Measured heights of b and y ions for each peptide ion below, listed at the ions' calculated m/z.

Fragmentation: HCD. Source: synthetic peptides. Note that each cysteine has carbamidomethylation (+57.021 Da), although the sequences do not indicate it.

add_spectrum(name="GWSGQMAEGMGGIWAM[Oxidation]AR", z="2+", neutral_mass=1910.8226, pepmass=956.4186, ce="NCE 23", mz_values=np.array([175.12, 246.16, 393.19, 464.23, 516.22, 647.26, 650.31, 718.30, 762.84, 791.35, 820.41, 834.87, 847.34, 877.43, 1008.48, 1035.40, 1065.50, 1194.54, 1262.53, 1265.58, 1396.62]), intensity_values=np.array([249, 67, 88, 404, 129, 314, 717, 289, 88, 268, 154, 570, 398, 859, 105, 144, 999, 528, 347, 676, 306]), annotation=["y1", "y2", "y3", "y4", "b5", "b6", "y5", "b7", "y14²⁺", "y15²⁺", "y7", "y16²⁺", "b8", "y8", "y9", "b10", "y10", "y11", "b13", "y12", "y13"])

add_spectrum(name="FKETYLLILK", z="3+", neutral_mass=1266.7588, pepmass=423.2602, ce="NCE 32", mz_values=np.array([147.11, 187.14, 243.69, 253.63, 260.20, 276.17, 300.23, 335.17, 373.28, 405.21, 486.36, 506.26, 560.85, 599.45, 669.32, 762.51, 782.41, 863.56, 895.49]), intensity_values=np.array([619, 16, 36, 7, 999, 124, 15, 14, 507, 79, 722, 128, 11, 219, 257, 11, 91, 6, 16]), annotation=["y1", "y3²⁺", "y4²⁺", "b4²⁺", "y2", "b2", "y5²⁺", "b5²⁺", "y3", "b3", "y4", "b4", "y9²⁺", "y5", "b5", "y6", "b6", "y7", "b7"])

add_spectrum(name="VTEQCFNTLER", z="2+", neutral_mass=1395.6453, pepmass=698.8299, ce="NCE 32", mz_values=np.array([175.12, 201.12, 304.16, 330.17, 417.25, 458.22, 470.22, 518.29, 534.25, 618.26, 632.34, 649.30, 779.40, 939.44, 1067.49, 1196.54, 1297.58]), intensity_values=np.array([190, 218, 163, 34, 158, 45, 44, 223, 75, 30, 414, 29, 620, 999, 592, 479, 114]), annotation=["y1", "b2", "y2", "b3", "y3", "b4", "y7²⁺", "y4", "y8²⁺", "b5", "y5", "y10²⁺", "y6", "y7", "y8", "y9", "y10"])

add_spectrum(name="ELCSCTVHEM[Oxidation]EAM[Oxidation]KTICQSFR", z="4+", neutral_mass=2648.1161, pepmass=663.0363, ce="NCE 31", mz_values=np.array([175.12, 243.13, 403.16, 409.22, 520.27, 537.28, 600.60, 629.31, 633.62, 667.31, 697.31, 720.65, 749.66, 767.35, 810.39, 831.87, 900.40, 911.44, 1000.46]), intensity_values=np.array([63, 999, 23, 30, 31, 44, 75, 60, 62, 132, 205, 213, 336, 115, 166, 39, 122, 172, 60]), annotation=["y1", "b2", "b3", "y3", "y8²⁺", "y4", "y14³⁺", "y10²⁺", "y15³⁺", "y16³⁺", "y5", "y17³⁺", "y18³⁺", "y12²⁺", "y6", "y13²⁺", "y14²⁺", "y7", "y16²⁺"])

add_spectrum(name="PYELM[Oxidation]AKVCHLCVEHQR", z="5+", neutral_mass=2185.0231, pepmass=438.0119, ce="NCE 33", mz_values=np.array([175.12, 220.62, 261.12, 303.18, 360.18, 390.17, 413.52, 414.69, 425.21, 440.24, 446.54, 471.23, 489.24, 503.25, 512.92, 539.76, 561.93, 569.28, 599.63, 619.78, 623.29, 668.35, 669.31, 733.36, 768.88, 828.38, 941.46, 1078.52]), intensity_values=np.array([735, 330, 509, 769, 71, 743, 83, 597, 151, 910, 140, 562, 261, 269, 223, 381, 182, 857, 201, 467, 177, 777, 634, 254, 526, 999, 446, 140]), annotation=["y1", "y3²⁺", "b2", "y2", "y8³⁺", "b3", "y9³⁺", "y6²⁺", "b7²⁺", "y3", "y10³⁺", "y7²⁺", "y11³⁺", "b4", "y12³⁺", "y8²⁺", "y13³⁺", "y4", "y14³⁺", "y9²⁺", "b10²⁺", "y5", "y10²⁺", "y11²⁺", "y12²⁺", "y6", "y7", "y8"])

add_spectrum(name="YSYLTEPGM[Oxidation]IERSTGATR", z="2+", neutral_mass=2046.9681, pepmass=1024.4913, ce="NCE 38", mz_values=np.array([175.12, 251.10, 276.17, 347.20, 404.23, 414.17, 495.77, 505.27, 527.25, 592.30, 628.30, 646.32, 748.41, 757.34]), intensity_values=np.array([999, 718, 158, 41, 286, 490, 85, 150, 142, 647, 61, 354, 317, 73]), annotation=["y1", "b2", "y2", "y3", "y4", "b3", "y9²⁺", "y5", "b4", "y6", "b5", "y12²⁺", "y7", "b6"])

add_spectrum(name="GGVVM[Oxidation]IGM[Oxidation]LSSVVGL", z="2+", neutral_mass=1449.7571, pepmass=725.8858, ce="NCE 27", mz_values=np.array([132.10, 189.12, 214.12, 288.19, 313.19, 387.26, 460.22, 474.29, 561.32, 573.31, 630.33, 674.41, 777.36, 878.47, 890.45, 977.48, 991.55, 1064.51, 1138.58, 1163.58, 1262.65, 1319.67]), intensity_values=np.array([332, 999, 306, 873, 230, 55, 307, 40, 42, 798, 58, 48, 231, 99, 340, 287, 56, 413, 68, 707, 166, 81]), annotation=["y1", "y2", "b3", "y3", "b4", "y4", "b5", "y5", "y6", "b6", "b7", "y7", "b8", "y9", "b9", "b10", "y10", "b11", "y11", "b12", "b13", "b14"])

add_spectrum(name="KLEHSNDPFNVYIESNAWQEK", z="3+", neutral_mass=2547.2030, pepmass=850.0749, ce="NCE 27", mz_values=np.array([147.11, 242.19, 276.16, 371.23, 388.19, 404.21, 412.70, 461.22, 508.29, 534.76, 552.77, 590.29, 591.78, 595.32, 634.30, 641.31, 661.33, 683.84, 709.36, 722.85, 775.37, 779.39, 814.39, 824.39, 843.91, 862.41, 887.43, 920.43, 921.44, 944.45, 979.97, 991.45, 1068.51, 1073.01, 1104.53, 1137.03, 1182.55, 1267.60, 1281.62, 1366.66, 1444.69, 1480.71, 1724.83]), intensity_values=np.array([48, 13, 66, 30, 14, 121, 78, 84, 57, 180, 19, 207, 923, 19, 22, 999, 108, 15, 72, 365, 164, 141, 13, 351, 50, 446, 20, 15, 44, 16, 53, 764, 156, 27, 636, 21, 159, 591, 220, 78, 56, 55, 13]), annotation=["y1", "b2", "y2", "b3", "y6²⁺", "y3", "b7²⁺", "b8²⁺", "b4", "b9²⁺", "y9²⁺", "y4", "b10²⁺", "b5", "y10²⁺", "b11²⁺", "y5", "y11²⁺", "b6", "b12²⁺", "y6", "b13²⁺", "y13²⁺", "b7", "b14²⁺", "y7", "b15²⁺", "y15²⁺", "b8", "b16²⁺", "b17²⁺", "y8", "b9", "b18²⁺", "y9", "b19²⁺", "b10", "y10", "b11", "y11", "b12", "y12", "y14"])

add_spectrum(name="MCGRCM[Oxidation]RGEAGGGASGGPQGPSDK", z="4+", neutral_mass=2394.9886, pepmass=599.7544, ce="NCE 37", mz_values=np.array([147.11, 223.62, 262.14, 292.08, 316.16, 349.17, 364.68, 393.19, 446.22, 447.18, 466.18, 484.69, 503.25, 513.20, 577.72, 631.30, 641.75, 670.26, 698.77, 728.36, 734.29, 777.81, 785.38, 806.32, 834.83, 842.40, 929.43]), intensity_values=np.array([114, 30, 144, 23, 24, 77, 540, 131, 285, 40, 31, 24, 907, 66, 28, 156, 105, 233, 999, 392, 393, 87, 143, 103, 357, 252, 110]), annotation=["y1", "y4²⁺", "y2", "b2", "y6²⁺", "y3", "y7²⁺", "y8²⁺", "y4", "b12³⁺", "b13³⁺", "b7²⁺", "y5", "b8²⁺", "b9²⁺", "y6", "b11²⁺", "b12²⁺", "b13²⁺", "y7", "b14²⁺", "b15²⁺", "y8", "b16²⁺", "b17²⁺", "y9", "y10"])

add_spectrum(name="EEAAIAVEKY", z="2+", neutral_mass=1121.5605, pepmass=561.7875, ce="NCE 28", mz_values=np.array([182.08, 259.09, 310.18, 330.13, 361.71, 397.23, 401.17, 432.74, 439.22, 514.25, 538.29, 585.29, 609.32, 684.36, 722.41, 793.45, 813.40, 864.48, 993.53]), intensity_values=np.array([68, 216, 236, 111, 52, 7, 114, 8, 225, 37, 265, 32, 999, 14, 406, 219, 6, 340, 18]), annotation=["y1", "b2", "y2", "b3", "y6²⁺", "y7²⁺", "b4", "y8²⁺", "y3", "b5", "y4", "b6", "y5", "b7", "y6", "y7", "b8", "y8", "y9"])

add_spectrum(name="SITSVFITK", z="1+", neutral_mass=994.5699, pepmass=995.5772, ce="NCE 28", mz_values=np.array([201.12, 248.16, 302.17, 361.24, 389.20, 488.27, 508.31, 607.38, 635.34, 748.42, 795.46]), intensity_values=np.array([146, 225, 153, 417, 243, 369, 999, 143, 596, 206, 298]), annotation=["b2", "y2", "b3", "y3", "b4", "b5", "y4", "y5", "b6", "b7", "y7"])